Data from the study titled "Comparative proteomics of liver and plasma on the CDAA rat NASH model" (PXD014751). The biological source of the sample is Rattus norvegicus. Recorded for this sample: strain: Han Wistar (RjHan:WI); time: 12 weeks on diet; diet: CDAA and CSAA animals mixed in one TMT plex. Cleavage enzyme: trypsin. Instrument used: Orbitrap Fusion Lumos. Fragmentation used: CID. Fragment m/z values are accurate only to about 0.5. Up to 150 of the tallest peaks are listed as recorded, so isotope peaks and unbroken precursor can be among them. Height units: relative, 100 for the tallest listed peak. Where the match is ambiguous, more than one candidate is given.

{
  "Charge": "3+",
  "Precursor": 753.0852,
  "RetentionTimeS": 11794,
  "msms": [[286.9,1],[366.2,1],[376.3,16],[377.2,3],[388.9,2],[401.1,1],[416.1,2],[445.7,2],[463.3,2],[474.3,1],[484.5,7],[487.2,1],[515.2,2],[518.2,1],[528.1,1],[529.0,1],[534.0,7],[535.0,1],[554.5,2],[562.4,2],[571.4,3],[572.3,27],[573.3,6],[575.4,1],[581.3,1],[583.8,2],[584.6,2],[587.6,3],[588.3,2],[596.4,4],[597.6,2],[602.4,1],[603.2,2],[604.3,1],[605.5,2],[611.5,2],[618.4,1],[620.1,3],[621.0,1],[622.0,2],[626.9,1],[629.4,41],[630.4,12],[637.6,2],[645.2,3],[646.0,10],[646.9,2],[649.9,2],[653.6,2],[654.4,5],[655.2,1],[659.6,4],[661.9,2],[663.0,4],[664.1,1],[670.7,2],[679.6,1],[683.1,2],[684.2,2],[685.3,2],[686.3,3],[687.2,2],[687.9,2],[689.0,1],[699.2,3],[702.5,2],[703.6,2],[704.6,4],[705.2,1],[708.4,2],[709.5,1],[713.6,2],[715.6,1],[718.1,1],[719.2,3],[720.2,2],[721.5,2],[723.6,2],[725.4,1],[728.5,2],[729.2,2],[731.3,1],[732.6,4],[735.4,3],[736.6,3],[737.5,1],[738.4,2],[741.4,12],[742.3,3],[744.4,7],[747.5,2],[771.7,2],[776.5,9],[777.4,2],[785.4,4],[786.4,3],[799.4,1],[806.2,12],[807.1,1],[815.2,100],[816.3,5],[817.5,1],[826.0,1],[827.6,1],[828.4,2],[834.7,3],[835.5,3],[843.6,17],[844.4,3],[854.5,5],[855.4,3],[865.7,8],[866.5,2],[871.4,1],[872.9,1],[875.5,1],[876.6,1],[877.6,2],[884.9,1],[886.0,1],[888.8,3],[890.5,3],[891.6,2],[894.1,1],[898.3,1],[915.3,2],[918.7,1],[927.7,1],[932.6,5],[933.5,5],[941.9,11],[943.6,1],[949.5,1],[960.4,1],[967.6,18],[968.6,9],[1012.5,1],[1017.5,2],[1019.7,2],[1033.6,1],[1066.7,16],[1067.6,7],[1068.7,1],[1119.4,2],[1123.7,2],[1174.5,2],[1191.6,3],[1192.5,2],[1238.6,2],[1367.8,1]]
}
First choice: (+229.16)-VLEDPAIVGDENFGPVK(+229.16)
Assignment confidence: almost certain
Competing matches: none in contention
Molecular formula: C97[13C]8H167N21[15N]2O31; Monoisotopic mass: 2256.2407 Da; Error: -3.1 ppm; Cleavages seen: 11 of 16; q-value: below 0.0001
Marked peaks:
mz,ion
376.3,y1
377.2,y1 isotope
534.0,b8++
562.4,b9++
571.4,b3
572.3,y3
573.3,y3 isotope
596.4,y9++
629.4,y4
630.4,y4 isotope
646.0,y10++
686.3,b4
687.2,b4 isotope
702.5,y11++
741.4,b12++
776.5,y5
777.4,y5 isotope
806.2,b13-H2O++
815.2,b13++
843.6,b14++
854.5,b6
855.4,b6 isotope
890.5,y6
891.6,y6 isotope
941.9,b16++
967.6,b7
968.6,b7 isotope
1066.7,b8
1067.6,b8 isotope
1191.6,y9
1192.5,y9 isotope